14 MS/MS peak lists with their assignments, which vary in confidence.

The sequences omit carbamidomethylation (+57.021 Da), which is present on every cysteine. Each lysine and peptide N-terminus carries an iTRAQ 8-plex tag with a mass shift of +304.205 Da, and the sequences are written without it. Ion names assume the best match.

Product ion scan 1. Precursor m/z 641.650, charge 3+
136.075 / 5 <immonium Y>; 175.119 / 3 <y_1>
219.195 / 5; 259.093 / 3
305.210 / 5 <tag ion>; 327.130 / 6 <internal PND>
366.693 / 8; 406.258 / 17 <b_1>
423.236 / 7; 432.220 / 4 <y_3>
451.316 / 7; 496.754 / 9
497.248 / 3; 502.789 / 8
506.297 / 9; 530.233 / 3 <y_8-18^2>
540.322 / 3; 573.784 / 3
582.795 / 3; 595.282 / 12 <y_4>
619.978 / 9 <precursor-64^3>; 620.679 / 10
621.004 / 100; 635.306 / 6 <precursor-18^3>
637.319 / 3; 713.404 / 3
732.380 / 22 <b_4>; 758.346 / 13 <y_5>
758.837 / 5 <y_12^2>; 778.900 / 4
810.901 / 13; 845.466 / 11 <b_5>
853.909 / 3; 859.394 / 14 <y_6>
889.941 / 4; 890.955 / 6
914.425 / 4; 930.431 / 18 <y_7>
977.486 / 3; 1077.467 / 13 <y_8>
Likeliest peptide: TPNDLM(+15.99)ATYYEQR via the M+1 peak
Certainty: confident, 99%
Modifications: oxidation on M6
Intensity explained: 43%
Bonds covered: 9 of 12
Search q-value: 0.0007

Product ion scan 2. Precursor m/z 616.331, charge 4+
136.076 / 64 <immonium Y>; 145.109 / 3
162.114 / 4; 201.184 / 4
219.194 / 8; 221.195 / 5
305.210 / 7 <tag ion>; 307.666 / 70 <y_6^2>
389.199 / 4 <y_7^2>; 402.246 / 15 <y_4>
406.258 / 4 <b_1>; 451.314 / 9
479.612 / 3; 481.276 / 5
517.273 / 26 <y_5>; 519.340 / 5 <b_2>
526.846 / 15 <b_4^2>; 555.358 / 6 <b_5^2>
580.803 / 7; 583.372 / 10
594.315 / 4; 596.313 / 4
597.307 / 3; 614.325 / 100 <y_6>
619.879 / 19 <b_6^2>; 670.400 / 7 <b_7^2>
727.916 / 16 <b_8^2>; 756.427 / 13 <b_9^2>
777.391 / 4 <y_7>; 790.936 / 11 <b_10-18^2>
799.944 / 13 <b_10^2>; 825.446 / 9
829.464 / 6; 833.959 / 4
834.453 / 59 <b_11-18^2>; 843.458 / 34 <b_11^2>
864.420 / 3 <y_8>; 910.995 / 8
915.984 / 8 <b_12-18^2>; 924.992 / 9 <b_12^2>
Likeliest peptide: TLTKGETDGSSYPN(+0.98)GGLR
Certainty: confident, 98%
Modifications: deamidation on N14
Intensity explained: 84%
Bonds covered: 13 of 17
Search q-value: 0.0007

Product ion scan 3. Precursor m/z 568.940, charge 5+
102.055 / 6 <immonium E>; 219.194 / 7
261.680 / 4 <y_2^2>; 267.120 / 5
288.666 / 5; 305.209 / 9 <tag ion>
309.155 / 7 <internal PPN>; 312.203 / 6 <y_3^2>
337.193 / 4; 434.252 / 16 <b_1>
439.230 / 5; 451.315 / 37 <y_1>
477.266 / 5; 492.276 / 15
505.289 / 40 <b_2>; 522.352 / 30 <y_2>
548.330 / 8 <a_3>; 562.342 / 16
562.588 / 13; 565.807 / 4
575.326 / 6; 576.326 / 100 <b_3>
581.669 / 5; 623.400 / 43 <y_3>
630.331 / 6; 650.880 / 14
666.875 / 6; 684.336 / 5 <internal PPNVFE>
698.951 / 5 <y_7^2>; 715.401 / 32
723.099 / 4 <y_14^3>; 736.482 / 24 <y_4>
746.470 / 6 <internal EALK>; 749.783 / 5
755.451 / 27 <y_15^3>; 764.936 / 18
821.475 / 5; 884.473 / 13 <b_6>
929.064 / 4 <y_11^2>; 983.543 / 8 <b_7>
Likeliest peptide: EAAPPNVFEALKEVLTAK via the M+1 peak
Certainty: confident, 99%
Modifications: only the fixed ones
Intensity explained: 69%
Bonds covered: 11 of 17
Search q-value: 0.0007

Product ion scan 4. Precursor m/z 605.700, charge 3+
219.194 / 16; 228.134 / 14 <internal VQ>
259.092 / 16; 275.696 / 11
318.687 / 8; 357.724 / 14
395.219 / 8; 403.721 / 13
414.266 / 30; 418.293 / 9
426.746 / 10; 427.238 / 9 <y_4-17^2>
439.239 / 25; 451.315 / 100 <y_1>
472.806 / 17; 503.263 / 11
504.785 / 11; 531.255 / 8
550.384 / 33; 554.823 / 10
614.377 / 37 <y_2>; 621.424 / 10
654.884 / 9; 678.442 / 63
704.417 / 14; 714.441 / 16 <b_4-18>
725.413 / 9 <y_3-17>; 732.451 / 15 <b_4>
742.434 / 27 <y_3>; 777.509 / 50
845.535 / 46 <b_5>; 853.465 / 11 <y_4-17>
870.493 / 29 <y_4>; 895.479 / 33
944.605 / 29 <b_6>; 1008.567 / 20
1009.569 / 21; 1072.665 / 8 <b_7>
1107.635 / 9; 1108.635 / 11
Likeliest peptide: NLLSLVQQYK via the M+1 peak
Certainty: confident, 98%
Modifications: only the fixed ones
Intensity explained: 42%
Bonds covered: 6 of 9
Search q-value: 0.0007

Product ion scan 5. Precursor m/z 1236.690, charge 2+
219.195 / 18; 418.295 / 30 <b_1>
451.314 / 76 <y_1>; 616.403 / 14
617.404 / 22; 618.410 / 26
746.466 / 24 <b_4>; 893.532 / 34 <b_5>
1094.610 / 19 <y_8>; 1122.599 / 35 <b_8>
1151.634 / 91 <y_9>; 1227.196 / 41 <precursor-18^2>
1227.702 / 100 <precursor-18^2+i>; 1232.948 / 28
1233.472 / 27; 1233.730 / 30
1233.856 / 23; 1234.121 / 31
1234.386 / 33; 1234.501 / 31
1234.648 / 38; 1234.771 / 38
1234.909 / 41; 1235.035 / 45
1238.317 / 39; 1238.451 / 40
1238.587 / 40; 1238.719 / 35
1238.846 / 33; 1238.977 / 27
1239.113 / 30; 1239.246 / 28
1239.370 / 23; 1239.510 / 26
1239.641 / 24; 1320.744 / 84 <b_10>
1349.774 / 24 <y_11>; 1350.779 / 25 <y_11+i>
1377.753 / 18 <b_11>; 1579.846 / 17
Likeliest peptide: LTNIFGGDVVGPLGGGFDK via the M+1 peak
Certainty: probable, 90%
Modifications: only the fixed ones
Intensity explained: 43%
Bonds covered: 7 of 18
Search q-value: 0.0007

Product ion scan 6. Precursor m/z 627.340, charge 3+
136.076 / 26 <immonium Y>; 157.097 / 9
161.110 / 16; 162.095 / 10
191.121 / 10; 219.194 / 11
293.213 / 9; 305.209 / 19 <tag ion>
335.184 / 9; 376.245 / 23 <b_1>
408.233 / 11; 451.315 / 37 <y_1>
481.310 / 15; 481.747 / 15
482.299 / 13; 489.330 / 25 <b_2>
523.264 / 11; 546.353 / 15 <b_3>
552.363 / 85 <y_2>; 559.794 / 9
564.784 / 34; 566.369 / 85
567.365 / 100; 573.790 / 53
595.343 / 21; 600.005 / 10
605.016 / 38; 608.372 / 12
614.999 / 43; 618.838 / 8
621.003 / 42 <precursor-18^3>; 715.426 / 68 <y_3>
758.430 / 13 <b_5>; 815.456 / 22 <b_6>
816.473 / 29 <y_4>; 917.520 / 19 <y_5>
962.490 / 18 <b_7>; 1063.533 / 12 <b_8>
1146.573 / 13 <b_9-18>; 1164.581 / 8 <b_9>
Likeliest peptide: ALGPDGM(+15.99)TTYTK via the M+1 peak
Certainty: confident, 99%
Modifications: oxidation on M7
Intensity explained: 46%
Bonds covered: 10 of 11
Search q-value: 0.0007

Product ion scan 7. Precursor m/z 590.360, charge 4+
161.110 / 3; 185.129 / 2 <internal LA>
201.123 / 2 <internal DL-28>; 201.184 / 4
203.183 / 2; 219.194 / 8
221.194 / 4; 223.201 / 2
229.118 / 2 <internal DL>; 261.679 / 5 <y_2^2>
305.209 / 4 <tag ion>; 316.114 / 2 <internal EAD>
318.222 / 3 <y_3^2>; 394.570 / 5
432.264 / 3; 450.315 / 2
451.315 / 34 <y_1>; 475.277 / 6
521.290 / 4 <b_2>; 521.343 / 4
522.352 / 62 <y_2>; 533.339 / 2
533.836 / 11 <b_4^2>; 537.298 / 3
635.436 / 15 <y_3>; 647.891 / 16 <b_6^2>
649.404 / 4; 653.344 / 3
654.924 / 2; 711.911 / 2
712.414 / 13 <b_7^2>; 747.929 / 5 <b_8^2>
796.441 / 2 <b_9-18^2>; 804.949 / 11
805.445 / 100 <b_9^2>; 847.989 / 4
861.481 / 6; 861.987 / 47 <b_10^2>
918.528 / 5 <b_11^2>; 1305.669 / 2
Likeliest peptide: SEIKDLEADLLAK via the M+1 peak
Certainty: confident, 99%
Modifications: only the fixed ones
Intensity explained: 81%
Bonds covered: 9 of 12
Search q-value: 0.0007

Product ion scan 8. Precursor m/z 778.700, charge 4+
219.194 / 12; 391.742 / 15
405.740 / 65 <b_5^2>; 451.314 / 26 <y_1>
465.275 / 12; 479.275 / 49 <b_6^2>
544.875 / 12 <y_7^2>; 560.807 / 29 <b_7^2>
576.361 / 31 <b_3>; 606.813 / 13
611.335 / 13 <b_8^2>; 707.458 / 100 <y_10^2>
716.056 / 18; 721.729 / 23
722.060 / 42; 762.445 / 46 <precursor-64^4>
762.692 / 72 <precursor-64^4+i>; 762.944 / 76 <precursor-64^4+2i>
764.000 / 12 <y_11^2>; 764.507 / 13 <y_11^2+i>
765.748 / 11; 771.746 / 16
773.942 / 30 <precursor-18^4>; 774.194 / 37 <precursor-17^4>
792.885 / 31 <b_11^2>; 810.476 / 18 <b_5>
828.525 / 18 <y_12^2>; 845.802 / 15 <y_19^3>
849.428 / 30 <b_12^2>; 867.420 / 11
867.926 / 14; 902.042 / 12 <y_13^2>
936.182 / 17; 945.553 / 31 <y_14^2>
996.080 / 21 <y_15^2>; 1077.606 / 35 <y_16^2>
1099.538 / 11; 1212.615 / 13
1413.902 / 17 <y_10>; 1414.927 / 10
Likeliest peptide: ATVPHFYTSM(+15.99)EIPLDAILALRK via the M+1 peak
Certainty: confident, 99%
Modifications: oxidation on M10
Intensity explained: 78%
Bonds covered: 11 of 21
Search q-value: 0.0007

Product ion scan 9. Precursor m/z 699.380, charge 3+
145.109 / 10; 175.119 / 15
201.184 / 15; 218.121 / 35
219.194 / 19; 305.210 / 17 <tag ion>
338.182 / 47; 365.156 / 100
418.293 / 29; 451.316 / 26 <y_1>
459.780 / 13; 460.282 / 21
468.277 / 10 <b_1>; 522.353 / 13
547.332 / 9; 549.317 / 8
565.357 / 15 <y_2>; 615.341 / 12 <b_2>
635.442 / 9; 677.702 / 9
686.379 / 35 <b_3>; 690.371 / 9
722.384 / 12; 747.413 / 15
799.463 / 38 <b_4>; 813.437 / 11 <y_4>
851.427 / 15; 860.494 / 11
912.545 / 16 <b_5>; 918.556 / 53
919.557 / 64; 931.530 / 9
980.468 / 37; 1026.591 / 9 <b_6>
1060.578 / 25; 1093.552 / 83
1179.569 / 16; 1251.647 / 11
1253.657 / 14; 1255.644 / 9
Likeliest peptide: YFALLNAGQTM(+15.99)NK via the M+1 peak
Certainty: possible, 50%
Other candidates: YFALLNAGQ(+0.98)TM(+15.99)NK, possible, 45%

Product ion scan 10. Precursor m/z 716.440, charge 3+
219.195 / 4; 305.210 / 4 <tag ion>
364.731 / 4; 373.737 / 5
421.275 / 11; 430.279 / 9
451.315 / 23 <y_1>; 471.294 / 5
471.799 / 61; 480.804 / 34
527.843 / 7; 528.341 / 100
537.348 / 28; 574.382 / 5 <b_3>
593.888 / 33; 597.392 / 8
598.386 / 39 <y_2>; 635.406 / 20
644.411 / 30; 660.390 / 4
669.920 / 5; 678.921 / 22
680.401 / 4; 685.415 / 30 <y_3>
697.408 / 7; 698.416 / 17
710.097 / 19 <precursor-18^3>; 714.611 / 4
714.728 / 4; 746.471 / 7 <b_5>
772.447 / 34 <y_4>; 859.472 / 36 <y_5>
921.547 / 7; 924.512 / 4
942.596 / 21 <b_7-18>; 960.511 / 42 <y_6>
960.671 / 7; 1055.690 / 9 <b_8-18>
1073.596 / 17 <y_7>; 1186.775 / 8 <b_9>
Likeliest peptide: AVVATITILTSSSFK via the M+1 peak
Certainty: confident, 99%
Modifications: only the fixed ones
Intensity explained: 40%
Bonds covered: 9 of 14
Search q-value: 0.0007

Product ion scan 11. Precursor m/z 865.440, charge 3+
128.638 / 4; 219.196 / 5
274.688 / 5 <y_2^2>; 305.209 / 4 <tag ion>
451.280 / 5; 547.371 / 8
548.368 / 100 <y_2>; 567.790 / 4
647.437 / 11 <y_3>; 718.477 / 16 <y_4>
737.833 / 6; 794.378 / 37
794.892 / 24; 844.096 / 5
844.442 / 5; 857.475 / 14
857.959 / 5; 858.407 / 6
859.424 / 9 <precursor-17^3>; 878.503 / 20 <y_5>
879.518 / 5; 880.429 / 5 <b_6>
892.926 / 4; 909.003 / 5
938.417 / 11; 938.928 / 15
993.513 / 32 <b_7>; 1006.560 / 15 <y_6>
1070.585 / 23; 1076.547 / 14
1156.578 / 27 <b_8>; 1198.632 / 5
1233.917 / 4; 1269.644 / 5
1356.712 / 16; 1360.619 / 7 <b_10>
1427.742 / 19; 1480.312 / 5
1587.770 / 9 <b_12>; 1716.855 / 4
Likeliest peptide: NTSGDTIYGM(+15.99)NLQCAVPK via the M+1 peak
Certainty: confident, 98%
Modifications: oxidation on M10
Intensity explained: 50%
Bonds covered: 9 of 17
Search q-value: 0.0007

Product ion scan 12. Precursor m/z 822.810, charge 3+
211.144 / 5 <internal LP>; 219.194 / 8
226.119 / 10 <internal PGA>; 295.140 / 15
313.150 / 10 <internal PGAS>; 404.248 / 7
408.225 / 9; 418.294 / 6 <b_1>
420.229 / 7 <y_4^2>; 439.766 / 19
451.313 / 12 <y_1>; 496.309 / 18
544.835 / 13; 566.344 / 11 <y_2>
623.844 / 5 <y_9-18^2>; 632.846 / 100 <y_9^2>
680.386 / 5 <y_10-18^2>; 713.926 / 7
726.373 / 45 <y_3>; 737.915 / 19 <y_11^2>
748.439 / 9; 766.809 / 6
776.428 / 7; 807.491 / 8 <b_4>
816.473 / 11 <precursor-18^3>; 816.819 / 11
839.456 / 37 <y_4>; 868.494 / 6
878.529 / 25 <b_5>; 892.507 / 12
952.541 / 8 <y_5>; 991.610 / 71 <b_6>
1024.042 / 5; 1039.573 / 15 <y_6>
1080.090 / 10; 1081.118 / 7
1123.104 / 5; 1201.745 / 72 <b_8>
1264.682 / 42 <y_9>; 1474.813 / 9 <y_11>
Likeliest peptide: LFIEALPLPGASLICDK via the M+1 peak
Certainty: confident, 99%
Modifications: only the fixed ones
Intensity explained: 75%
Bonds covered: 11 of 16
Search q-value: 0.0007

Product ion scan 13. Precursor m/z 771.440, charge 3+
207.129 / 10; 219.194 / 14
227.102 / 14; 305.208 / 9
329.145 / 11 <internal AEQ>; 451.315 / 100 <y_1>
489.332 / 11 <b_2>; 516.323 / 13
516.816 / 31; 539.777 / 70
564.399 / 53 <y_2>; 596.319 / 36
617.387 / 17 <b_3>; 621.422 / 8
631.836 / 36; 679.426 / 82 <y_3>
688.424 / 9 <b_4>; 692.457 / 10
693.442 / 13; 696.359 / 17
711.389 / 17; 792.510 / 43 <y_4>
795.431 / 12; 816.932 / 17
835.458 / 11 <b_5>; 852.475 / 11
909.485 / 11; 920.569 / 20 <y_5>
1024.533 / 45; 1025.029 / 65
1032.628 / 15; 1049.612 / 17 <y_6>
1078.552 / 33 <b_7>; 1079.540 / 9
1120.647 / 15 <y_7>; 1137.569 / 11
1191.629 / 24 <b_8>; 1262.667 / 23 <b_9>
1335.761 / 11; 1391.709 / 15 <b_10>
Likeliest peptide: ALQAM(+15.99)NELAEQIDIK via the M+1 peak
Certainty: confident, 99%
Modifications: oxidation on M5
Intensity explained: 49%
Bonds covered: 12 of 14
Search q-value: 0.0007

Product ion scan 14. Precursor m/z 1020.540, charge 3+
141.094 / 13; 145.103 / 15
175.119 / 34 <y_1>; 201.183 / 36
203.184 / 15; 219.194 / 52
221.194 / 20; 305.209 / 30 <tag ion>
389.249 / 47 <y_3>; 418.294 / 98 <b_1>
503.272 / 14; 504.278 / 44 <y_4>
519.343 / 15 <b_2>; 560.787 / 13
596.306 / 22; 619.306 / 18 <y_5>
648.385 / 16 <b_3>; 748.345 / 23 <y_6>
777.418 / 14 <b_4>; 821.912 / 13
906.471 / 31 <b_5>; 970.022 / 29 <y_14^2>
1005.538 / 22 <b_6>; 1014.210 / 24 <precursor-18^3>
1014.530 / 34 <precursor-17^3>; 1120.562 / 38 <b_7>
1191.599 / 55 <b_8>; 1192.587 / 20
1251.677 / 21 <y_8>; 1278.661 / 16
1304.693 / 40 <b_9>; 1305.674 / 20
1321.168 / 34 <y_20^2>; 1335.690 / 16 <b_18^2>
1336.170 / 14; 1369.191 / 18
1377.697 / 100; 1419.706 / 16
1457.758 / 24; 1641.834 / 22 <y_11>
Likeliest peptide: LTEEEVDALIENFAKEDDLTR via the M+1 peak
Certainty: confident, 99%
Modifications: only the fixed ones
Intensity explained: 62%
Bonds covered: 16 of 20
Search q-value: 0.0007

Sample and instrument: Source organism: Phaeodactylum tricornutum. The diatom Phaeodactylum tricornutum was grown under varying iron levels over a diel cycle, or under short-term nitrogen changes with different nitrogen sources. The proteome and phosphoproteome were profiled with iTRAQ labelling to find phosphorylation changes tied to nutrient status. Protease for the digest: trypsin. Instrument used: LTQ Orbitrap Velos.